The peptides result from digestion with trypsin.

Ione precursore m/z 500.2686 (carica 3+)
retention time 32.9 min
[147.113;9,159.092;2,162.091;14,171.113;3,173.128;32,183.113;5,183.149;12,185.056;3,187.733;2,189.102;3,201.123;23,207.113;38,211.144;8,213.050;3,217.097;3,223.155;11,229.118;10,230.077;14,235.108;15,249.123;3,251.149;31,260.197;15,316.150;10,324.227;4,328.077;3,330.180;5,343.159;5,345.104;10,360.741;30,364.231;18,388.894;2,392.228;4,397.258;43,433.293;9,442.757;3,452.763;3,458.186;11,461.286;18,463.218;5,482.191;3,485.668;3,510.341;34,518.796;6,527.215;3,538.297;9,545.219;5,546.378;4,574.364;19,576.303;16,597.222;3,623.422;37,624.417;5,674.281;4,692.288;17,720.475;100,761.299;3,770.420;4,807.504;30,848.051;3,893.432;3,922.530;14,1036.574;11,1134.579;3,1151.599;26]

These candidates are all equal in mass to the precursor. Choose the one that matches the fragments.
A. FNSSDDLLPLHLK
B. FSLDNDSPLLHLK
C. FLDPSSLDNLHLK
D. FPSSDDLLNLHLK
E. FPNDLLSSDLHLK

Answer B: FSLDNDSPLLHLK. Count the b and y ions that match: 6 for A, 16 for B, 4 for C, 4 for D and 4 for E.

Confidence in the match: 0.99
Peak labels:
147.113	y1
173.128	int(SL-28)
183.113	int(SL-18)
183.149	int(PL-28)
201.123	int(SL)
207.113	a2
211.144	int(PL)
217.097	b2-18
223.155	int(LH-28)
229.118	int(LD)
230.077	int(DN)
235.108	b2
251.149	int(LH)
260.197	y2
316.150	int(SLD)
324.227	int(PLL)
330.180	b3-18
343.159	int(LDN)
345.104	int(DND)
360.741	y6^2
364.231	int(LLH)
397.258	y3
452.763	y8-18^2
458.186	int(LDND)
461.286	int(PLLH)
463.218	b4
510.341	y4
518.796	y9^2
576.303	y10^2
623.422	y5
674.281	b6-18
692.288	b6
720.475	y6
761.299	b7-18
807.504	y7
922.530	y8
1036.574	y9
1134.579	y10-17
1151.599	y10